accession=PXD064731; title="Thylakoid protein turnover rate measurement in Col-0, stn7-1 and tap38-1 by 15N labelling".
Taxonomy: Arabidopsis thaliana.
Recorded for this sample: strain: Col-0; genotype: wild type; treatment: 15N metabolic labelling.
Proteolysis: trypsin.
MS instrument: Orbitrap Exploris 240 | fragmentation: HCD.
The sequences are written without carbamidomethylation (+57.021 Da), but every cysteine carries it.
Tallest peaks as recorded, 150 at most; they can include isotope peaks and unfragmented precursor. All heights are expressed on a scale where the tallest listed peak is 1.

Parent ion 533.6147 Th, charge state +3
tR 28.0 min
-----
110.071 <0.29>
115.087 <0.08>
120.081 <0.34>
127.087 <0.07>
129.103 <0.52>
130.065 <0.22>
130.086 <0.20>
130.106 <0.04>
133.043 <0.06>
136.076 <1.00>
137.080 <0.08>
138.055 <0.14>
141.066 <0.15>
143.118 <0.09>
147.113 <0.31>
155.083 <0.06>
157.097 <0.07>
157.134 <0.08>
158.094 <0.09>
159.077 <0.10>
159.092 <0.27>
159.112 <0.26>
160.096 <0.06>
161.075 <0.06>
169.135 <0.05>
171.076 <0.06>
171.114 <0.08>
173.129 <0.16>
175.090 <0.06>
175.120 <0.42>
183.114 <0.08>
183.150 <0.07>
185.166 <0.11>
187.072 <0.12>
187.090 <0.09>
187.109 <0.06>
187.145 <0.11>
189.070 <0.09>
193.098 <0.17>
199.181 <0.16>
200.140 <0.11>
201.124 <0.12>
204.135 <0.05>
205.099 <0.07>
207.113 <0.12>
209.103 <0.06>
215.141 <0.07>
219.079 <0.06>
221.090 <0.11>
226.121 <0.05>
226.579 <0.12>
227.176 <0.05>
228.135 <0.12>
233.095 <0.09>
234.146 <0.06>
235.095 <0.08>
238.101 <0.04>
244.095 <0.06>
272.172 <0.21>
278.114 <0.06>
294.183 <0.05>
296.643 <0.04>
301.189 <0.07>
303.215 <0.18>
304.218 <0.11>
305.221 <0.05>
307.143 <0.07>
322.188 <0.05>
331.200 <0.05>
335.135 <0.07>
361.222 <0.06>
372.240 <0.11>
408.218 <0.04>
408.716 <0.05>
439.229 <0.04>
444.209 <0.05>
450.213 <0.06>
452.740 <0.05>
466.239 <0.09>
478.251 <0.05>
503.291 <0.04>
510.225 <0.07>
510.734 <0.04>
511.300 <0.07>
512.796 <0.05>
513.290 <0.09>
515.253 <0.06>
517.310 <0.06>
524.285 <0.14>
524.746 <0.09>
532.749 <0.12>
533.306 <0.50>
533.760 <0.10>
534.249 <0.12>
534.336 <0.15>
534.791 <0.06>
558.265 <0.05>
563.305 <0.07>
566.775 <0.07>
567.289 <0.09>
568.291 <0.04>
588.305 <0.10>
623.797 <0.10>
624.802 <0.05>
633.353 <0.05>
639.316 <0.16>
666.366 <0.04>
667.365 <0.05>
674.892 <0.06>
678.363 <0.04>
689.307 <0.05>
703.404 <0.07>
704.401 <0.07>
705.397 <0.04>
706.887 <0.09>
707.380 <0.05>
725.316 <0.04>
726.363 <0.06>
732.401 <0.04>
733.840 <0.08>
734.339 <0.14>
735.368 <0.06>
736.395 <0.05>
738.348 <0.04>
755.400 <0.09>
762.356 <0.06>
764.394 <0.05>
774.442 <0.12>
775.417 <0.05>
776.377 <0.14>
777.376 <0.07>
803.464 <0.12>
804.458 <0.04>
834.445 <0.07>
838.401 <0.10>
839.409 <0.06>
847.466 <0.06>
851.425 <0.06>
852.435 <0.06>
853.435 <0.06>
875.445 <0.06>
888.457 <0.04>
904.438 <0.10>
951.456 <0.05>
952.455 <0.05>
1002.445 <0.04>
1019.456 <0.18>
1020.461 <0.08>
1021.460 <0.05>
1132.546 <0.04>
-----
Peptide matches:
1. ADGM[+15.9949]IAHLASLAEKR (0.90)
Molecular formula: C67H115N21O22S
Calculated monoisotopic mass: 1597.8246 Da
Matched intensity: 12%
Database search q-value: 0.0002
Protein: Magnesium protoporphyrin IX methyltransferase, chloroplastic (CHLM, Q9SW18)
Residues the ladder does not order: M4-A6, H7-L8, S10-L11, A12-E13
Explained peaks: 175.120 = y1; 110.071 = imm. H; 303.215 = y2; 187.072 = b2; 774.442 = y7; 159.077 = a2; 706.887 = y13²⁺; 755.400 = y14-H2O²⁺; 158.094 = y1-NH3; 703.404 = y6; 674.892 = y13-CH4SO²⁺; 244.095 = b3; 512.796 = y9²⁺; 764.394 = y14²⁺; 503.291 = y4; 732.401 = y14-CH4SO²⁺
Looks chimeric with: MGYNIDQHDYSVR/3 at m/z 533.24, with 189.070 = b2; 361.222 = y3; 524.285 = y4; 1019.456 = y8; 1132.546 = y9